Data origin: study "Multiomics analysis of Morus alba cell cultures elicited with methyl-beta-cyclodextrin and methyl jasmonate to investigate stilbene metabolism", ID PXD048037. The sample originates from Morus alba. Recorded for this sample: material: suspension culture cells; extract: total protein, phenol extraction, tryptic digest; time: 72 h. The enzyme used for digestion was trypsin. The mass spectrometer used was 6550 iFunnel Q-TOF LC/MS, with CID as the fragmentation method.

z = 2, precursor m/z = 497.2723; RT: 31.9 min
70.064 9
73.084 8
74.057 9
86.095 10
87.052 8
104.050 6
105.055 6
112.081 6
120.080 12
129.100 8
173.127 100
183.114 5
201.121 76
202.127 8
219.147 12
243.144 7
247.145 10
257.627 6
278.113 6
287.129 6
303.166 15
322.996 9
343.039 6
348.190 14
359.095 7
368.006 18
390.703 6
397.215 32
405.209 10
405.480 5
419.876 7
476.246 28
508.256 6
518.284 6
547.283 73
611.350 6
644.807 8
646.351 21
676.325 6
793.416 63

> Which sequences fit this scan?
TVFVAATER, 99%

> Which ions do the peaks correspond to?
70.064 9 unassigned
73.084 8 unassigned
74.057 9 unassigned
86.095 10 unassigned
87.052 8 unassigned
104.050 6 unassigned
105.055 6 unassigned
112.081 6 unassigned
120.080 12 immonium F
129.100 8 unassigned
173.127 100 a2
183.114 5 b2-18
201.121 76 b2
202.127 8 b2+i
219.147 12 internal VF-28
243.144 7 unassigned
247.145 10 internal VF
257.627 6 unassigned
278.113 6 unassigned
287.129 6 unassigned
303.166 15 unassigned
322.996 9 unassigned
343.039 6 unassigned
348.190 14 b3
359.095 7 unassigned
368.006 18 unassigned
390.703 6 unassigned
397.215 32 y7^2
405.209 10 y3
405.480 5 unassigned
419.876 7 unassigned
476.246 28 y4
508.256 6 unassigned
518.284 6 unassigned
547.283 73 y5
611.350 6 unassigned
644.807 8 unassigned
646.351 21 y6
676.325 6 unassigned
793.416 63 y7

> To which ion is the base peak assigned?
m/z 173.127 is a2: the first 2 residues (TV), charge 1+, minus CO.

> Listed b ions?
b2 and b3.